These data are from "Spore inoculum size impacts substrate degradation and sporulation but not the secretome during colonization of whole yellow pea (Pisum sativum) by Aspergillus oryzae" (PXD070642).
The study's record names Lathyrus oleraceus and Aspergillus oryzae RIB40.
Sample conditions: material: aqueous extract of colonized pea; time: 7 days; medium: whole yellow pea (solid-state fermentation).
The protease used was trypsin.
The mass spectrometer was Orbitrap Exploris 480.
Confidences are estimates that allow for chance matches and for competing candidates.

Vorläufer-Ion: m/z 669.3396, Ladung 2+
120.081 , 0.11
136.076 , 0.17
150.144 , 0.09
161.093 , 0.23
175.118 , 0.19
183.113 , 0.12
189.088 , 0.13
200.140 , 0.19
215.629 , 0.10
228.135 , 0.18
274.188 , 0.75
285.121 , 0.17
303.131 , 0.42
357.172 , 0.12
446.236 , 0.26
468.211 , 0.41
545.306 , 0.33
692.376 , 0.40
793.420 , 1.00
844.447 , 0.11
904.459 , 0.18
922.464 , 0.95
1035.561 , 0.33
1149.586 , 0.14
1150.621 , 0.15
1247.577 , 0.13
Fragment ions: 175.118 is y1+ +R | 274.188 is y2+ +V | 446.236 is y4+ +GD | 545.306 is y5+ +V | 692.376 is y6+ +F | 793.420 is y7+ +T | 922.464 is y8+ +E | 1035.561 is y9+ +L | 1149.586 is y10+ +N | 189.088 is b2+ +TS | 303.131 is b3+ +N | 904.459 is y8-H2O+ | 285.121 is b3-H2O+ | 161.093 is a2+ | 200.140 is int NL-CO | 228.135 is int NL | 120.081 is F immonium
Best match: TSNLETFVGDVR (99%)
PTMs: none | Calculated monoisotopic mass: 1336.6623 Da | Share of listed intensity explained: 81% | Bond coverage: 9 of 11 | Protein: DNA, SC102 (AO090102000092, Q2UB64) | Position in protein: 121-132 | Protein's organism: Aspergillus oryzae